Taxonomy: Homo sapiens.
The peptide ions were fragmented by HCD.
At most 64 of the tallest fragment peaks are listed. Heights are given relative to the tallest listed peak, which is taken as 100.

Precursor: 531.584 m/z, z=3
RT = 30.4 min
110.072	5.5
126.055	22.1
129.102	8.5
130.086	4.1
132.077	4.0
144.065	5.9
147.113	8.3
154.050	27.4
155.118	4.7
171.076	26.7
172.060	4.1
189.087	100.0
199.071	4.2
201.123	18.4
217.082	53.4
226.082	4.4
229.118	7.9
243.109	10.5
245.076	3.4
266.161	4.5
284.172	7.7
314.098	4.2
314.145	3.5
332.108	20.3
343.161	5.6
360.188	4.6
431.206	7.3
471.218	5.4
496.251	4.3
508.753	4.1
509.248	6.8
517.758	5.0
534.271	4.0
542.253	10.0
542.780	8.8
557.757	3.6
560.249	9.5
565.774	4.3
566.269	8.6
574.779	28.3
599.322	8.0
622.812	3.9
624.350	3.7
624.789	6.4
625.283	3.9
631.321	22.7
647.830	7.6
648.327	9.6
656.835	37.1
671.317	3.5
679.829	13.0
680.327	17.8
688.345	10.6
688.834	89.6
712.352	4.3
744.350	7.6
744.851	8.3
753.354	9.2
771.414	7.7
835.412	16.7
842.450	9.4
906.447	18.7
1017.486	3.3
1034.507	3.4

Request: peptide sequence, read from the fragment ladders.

Precursor at m/z 531.584 and 3+, hence neutral mass 1591.730 Da.

y series, reading in from the C-terminus, initial value water plus a proton (19.018):
y1 147.113: +128.095 = K
y2 284.172: +137.059 = H
y3 431.206: +147.034 = M(+15.99)
y4 560.249: +129.043 = E
y5 688.345: +128.096 = K
y6 835.412: +147.067 = F
y7 906.447: +71.035 = A
y8 1034.507: +128.060 = Q
From the final y ion to the full peptide (MH+): 558.23 = an open gap

The b ladder begins at 1.007 (a proton) and is read from the N-terminus:
b2 217.082: +216.075 = a mass that would fit D + T, or E + S
b3 332.108: +115.026 = D

Between the cleavages of b 332.108 and y 1034.507, by the precursor mass: 227.13 = a mass that would fit A + R, or L/I + N, or Q + V

Putting the steps together: <216.075>D<227.13>QAFKEM(ox)HK. This is not a full sequence.

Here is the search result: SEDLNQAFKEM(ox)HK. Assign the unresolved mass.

The gap of 216.075 is SE, calculated 216.075.
The gap of 227.13 is LN, calculated 227.127.
Calculated mass 1591.730 Da; observed 1591.730 Da.

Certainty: almost certain
Peak assignments: 189.087 is a2, 688.834 is y11++, 217.082 is b2, 656.835 is y11-CH4SO++, 574.779 is y9++, 631.321 is y10++, 332.108 is b3, 906.447 is y7, 201.123 is internal DL-CO, 680.327 is y11-NH3++, 835.412 is y6, 679.829 is y11-H2O++, 688.345 is y5, 243.109 is internal NQ, 560.249 is y4, 842.450 is y7-CH4SO, 753.354 is y12++, 542.780 is y9-CH4SO++, 566.269 is y9-NH3++, 129.102 is y1-H2O, 147.113 is y1, 744.851 is y12-H2O++ isotope, 599.322 is y10-CH4SO++, 229.118 is internal DL, 284.172 is y2, 771.414 is y6-CH4SO, 744.350 is y12-H2O++, 431.206 is y3, 509.248 is y8-NH3++, 343.161 is internal DLN, 110.072 is immonium H, 471.218 is internal DLNQ, 517.758 is y8++, 266.161 is y2-H2O, 565.774 is y9-H2O++, 496.251 is y4-CH4SO, 199.071 is b2-H2O, 314.098 is b3-H2O, 130.086 is y1-NH3, 508.753 is y8-H2O++, 622.812 is y10-NH3++, 624.350 is y5-CH4SO, 671.317 is y5-NH3, 314.145 is internal NQA, 245.076 is internal ED, 1034.507 is y8, 1017.486 is y8-NH3